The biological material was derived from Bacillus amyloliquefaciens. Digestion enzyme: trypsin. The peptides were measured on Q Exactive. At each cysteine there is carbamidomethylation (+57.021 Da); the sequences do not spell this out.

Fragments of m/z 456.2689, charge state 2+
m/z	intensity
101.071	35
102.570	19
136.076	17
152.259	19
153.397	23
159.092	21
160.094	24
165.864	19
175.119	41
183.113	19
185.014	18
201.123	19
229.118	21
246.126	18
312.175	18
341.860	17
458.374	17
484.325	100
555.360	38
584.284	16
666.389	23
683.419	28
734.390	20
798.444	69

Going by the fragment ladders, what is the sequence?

Since the precursor at m/z 456.2689 has charge 2+, its neutral mass is 910.523 Da.

y series (read from the C-terminus; start 19.018, water plus a proton):
y1 175.119: +156.101 = R
y? 484.325: +309.206 = a stretch that the mass alone does not identify
y? 555.360: +71.035 = A
y? 683.419: +128.059 = Q
y? 798.444: +115.025 = D
From the final y ion to the full peptide (MH+): 113.09 = L/I

These steps get as far as LDQA(309.206 Da)R, leaving the gaps open. Mass does not tell L from I, so L stands for either.

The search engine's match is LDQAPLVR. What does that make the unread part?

309.206 = PLV (calculated 309.205)
Its calculated mass is 910.524 Da, and the precursor gives 910.523.

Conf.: firm
Fragment matches: 101.071 = immonium Q, 175.119 = y1, 201.123 = a2, 229.118 = b2, 484.325 = y4, 555.360 = y5, 666.389 = y6-NH3, 683.419 = y6, 798.444 = y7